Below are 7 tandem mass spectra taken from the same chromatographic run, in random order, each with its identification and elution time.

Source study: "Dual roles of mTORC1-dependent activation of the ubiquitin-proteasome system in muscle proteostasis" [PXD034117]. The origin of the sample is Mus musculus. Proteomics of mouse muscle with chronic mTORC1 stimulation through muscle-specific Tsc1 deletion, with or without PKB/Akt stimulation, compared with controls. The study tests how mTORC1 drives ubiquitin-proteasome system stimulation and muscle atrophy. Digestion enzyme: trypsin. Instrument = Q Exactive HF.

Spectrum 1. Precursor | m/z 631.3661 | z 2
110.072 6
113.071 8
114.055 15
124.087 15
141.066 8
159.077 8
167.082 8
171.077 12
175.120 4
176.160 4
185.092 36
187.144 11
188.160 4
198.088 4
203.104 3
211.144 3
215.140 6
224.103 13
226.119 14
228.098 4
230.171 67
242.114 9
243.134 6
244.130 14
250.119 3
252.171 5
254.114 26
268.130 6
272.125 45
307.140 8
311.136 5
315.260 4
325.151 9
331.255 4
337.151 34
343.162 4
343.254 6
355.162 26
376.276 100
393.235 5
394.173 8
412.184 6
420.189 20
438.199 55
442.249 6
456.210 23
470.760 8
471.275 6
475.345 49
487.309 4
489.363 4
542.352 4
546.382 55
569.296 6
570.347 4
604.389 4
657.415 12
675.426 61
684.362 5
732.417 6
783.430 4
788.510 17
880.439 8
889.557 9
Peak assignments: 376.276 is y1 | 475.345 is y2 | 546.382 is y3 | 675.426 is y4 | 788.510 is y5 | 889.557 is y6 | 114.055 is b1 | 171.077 is b2 | 272.125 is b3 | 657.415 is y4-H2O | 254.114 is b3-H2O | 355.162 is b4-H2O | 456.210 is b5-H2O | 569.296 is b6-H2O | 244.130 is a3 | 141.066 is int. GT-H2O | 159.077 is int. GT | 185.092 is int. TT-H2O | 187.144 is int. TI-CO | 203.104 is int. TT | 215.140 is int. TI | 243.134 is int. IE | 230.171 is intact tag
Top candidate: (+42.01)-AGTTTIEAVK(+229.16) [high, 99%]
RT: 47.0 min

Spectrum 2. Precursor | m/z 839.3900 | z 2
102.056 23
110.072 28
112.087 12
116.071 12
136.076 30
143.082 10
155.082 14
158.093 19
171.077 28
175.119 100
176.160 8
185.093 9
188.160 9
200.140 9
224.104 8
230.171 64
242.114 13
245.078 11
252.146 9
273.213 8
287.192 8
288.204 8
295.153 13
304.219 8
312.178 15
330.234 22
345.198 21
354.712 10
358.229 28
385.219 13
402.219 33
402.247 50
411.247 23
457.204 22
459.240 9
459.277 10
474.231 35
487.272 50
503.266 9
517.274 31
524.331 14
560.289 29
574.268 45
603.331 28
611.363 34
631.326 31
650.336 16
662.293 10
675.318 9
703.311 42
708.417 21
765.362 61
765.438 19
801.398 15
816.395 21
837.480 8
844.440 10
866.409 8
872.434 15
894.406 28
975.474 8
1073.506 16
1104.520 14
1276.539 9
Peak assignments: 175.119 is y1 | 288.204 is y2 | 402.247 is y3 | 517.274 is y4 | 975.474 is y8 | 1104.520 is y9 | 345.198 is b1 | 459.240 is b2 | 574.268 is b3 | 703.311 is b4 | 816.395 is b5 | 1276.539 is b9 | 158.093 is y1-NH3 | 385.219 is y3-NH3 | 675.318 is a4 | 102.056 is imm. E | 112.087 is imm. R-NH3 | 230.171 is intact tag
Top candidate: (+229.16)-DNDEITEDDNIR [fairly high, 90%]
RT: 32.3 min

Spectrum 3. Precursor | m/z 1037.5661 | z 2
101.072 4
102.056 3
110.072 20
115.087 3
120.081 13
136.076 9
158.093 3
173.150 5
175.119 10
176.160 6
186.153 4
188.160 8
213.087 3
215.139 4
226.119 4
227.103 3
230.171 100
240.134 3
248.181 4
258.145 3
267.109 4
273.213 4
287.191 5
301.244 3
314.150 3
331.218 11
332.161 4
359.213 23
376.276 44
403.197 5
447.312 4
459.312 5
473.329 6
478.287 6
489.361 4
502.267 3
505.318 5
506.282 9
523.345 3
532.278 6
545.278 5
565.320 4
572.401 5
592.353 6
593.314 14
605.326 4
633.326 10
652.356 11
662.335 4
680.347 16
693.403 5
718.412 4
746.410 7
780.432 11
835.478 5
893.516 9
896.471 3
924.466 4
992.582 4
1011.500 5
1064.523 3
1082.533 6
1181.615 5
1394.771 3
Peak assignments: 376.276 is y1 | 505.318 is y2 | 592.353 is y3 | 693.403 is y4 | 780.432 is y5 | 893.516 is y6 | 992.582 is y7 | 1394.771 is y11 | 359.213 is b1 | 506.282 is b2 | 593.314 is b3 | 680.347 is b4 | 924.466 is b6 | 1011.500 is b7 | 1082.533 is b8 | 1181.615 is b9 | 662.335 is b4-H2O | 1064.523 is b8-H2O | 331.218 is a1 | 478.287 is a2 | 565.320 is a3 | 652.356 is a4 | 896.471 is a6 | 240.134 is int. SAV-H2O | 258.145 is int. SAV | 314.150 is int. SPF-H2O | 332.161 is int. SPF | 403.197 is int. PFSA | 502.267 is int. PFSAV | 102.056 is imm. E | 120.081 is imm. F | 230.171 is intact tag
Top candidate: (+229.16)-EFSSPFSAVISTSEK(+229.16) [high, 99%]
RT: 76.0 min

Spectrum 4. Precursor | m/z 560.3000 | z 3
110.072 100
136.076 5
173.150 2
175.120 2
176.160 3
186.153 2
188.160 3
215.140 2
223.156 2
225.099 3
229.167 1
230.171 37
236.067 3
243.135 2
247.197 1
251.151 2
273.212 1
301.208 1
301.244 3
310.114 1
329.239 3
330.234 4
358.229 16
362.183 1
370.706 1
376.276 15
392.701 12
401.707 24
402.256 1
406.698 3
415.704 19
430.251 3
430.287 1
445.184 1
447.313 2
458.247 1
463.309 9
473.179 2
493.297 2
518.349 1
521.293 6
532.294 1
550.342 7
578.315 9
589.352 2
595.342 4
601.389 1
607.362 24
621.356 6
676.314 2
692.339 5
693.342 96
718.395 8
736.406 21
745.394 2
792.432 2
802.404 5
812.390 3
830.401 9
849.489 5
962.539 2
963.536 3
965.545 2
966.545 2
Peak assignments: 376.276 is y1 | 463.309 is y2 | 550.342 is y3 | 607.362 is y4 | 736.406 is y5 | 849.489 is y6 | 358.229 is b1 | 521.293 is b2 | 578.315 is b3 | 693.342 is b4 | 830.401 is b5 | 415.704 is b5^2 | 223.156 is y2-H2O^2 | 589.352 is y4-H2O | 718.395 is y5-H2O | 676.314 is b4-NH3 | 812.390 is b5-H2O | 406.698 is b5-H2O^2 | 330.234 is a1 | 493.297 is a2 | 802.404 is a5 | 215.140 is int. LE-CO | 243.135 is int. LE | 251.151 is int. HL | 310.114 is int. GDH | 473.179 is int. YGDH | 110.072 is imm. H | 136.076 is imm. Y | 230.171 is intact tag
Top candidate: (+229.16)-QYGDHLEGSSK(+229.16) [high, 99%]
RT: 24.3 min

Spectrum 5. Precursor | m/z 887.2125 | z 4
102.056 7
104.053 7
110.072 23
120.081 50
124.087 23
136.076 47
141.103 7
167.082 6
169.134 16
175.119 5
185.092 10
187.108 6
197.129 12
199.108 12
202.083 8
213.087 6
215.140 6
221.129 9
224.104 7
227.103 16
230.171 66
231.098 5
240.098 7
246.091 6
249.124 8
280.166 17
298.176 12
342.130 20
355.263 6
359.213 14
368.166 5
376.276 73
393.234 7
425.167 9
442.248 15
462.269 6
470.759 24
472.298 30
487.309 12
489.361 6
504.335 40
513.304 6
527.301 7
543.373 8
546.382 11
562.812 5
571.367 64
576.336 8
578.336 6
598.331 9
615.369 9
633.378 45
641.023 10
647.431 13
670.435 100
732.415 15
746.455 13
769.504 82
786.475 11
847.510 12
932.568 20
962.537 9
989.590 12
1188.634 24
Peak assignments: 376.276 is y1 | 504.335 is y2 | 633.378 is y3 | 746.455 is y4 | 847.510 is y5 | 962.537 is y6 | 1188.634 is y8 | 359.213 is b1 | 472.298 is b2 | 571.367 is b3 | 670.435 is b4 | 769.504 is b5 | 932.568 is b6 | 989.590 is b7 | 487.309 is y2-NH3 | 615.369 is y3-H2O | 543.373 is a3 | 167.082 is int. SP-H2O | 169.134 is int. PV-CO | 185.092 is int. SP | 197.129 is int. PV | 199.108 is int. PE-CO | 202.083 is int. NS | 213.087 is int. TE-H2O | 215.140 is int. TL | 221.129 is int. TF-CO | 227.103 is int. PE | 231.098 is int. TE | 246.091 is int. MN | 249.124 is int. TF | 280.166 is int. PVT-H2O | 298.176 is int. PVT | 342.130 is int. PED | 102.056 is imm. E | 104.053 is imm. M | 120.081 is imm. F | 136.076 is imm. Y | 230.171 is intact tag
Top candidate: (+229.16)-ELVVVYGTTENSPVTFMNFPEDTLEQK(+229.16) [high, 99%]
RT: 90.9 min

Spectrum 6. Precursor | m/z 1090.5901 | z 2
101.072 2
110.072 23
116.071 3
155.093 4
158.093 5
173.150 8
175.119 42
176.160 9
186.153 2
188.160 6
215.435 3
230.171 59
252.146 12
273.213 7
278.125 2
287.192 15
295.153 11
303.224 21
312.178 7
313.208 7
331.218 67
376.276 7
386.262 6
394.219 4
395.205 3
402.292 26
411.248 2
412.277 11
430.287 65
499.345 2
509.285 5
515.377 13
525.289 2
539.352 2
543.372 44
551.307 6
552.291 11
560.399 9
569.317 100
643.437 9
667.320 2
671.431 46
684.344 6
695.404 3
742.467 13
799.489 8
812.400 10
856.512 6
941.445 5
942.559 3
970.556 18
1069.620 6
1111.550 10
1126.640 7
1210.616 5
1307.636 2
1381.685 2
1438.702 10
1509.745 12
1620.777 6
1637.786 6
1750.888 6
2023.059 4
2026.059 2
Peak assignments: 175.119 is y1 | 312.178 is y2 | 411.248 is y3 | 569.317 is y5 | 684.344 is y6 | 812.400 is y7 | 941.445 is y8 | 1111.550 is y10 | 1210.616 is y11 | 1381.685 is y13 | 1438.702 is y14 | 1509.745 is y15 | 1750.888 is y17 | 331.218 is b1 | 430.287 is b2 | 543.372 is b3 | 671.431 is b4 | 742.467 is b5 | 799.489 is b6 | 856.512 is b7 | 970.556 is b8 | 1069.620 is b9 | 1126.640 is b10 | 158.093 is y1-NH3 | 295.153 is y2-NH3 | 394.219 is y3-NH3 | 551.307 is y5-H2O | 552.291 is y5-NH3 | 667.320 is y6-NH3 | 1307.636 is y12-NH3 | 1620.777 is y16-NH3 | 412.277 is b2-H2O | 303.224 is a1 | 402.292 is a2 | 515.377 is a3 | 643.437 is a4 | 942.559 is a8 | 395.205 is int. GTVH | 101.072 is imm. Q | 110.072 is imm. H | 230.171 is intact tag
Top candidate: (+229.16)-TVLQAGGNVGLEQDGTVHR [high, 99%]
RT: 45.3 min

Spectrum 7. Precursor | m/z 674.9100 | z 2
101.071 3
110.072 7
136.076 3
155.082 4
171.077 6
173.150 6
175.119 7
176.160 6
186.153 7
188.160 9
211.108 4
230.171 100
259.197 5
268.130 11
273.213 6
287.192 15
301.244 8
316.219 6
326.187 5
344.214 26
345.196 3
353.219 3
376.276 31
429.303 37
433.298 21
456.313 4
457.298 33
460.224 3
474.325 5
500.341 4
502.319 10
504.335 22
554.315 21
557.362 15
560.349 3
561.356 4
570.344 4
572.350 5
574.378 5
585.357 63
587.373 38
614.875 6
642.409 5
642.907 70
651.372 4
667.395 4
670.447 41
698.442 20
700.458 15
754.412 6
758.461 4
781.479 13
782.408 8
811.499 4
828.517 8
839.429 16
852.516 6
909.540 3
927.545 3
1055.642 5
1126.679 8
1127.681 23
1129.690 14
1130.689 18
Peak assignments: 376.276 is y1 | 433.298 is y2 | 504.335 is y3 | 651.372 is y4 | 326.187 is y4^2 | 287.192 is b1 | 344.214 is b2 | 457.298 is b3 | 585.357 is b4 | 698.442 is b5 | 587.373 is y4-CH4SO | 700.458 is y5-CH4SO | 828.517 is y6-CH4SO | 781.479 is b6-CH4SO | 852.516 is b7-CH4SO | 909.540 is b8-CH4SO | 259.197 is a1 | 316.219 is a2 | 429.303 is a3 | 557.362 is a4 | 670.447 is a5 | 642.907 is precursor-CH4SO^2 | 460.224 is int. QIM(+15.99)A | 101.071 is imm. Q | 230.171 is intact tag
Top candidate: (+229.16)-GGIQIM(+15.99)AGK(+229.16) [high, 99%]
RT: 37.6 min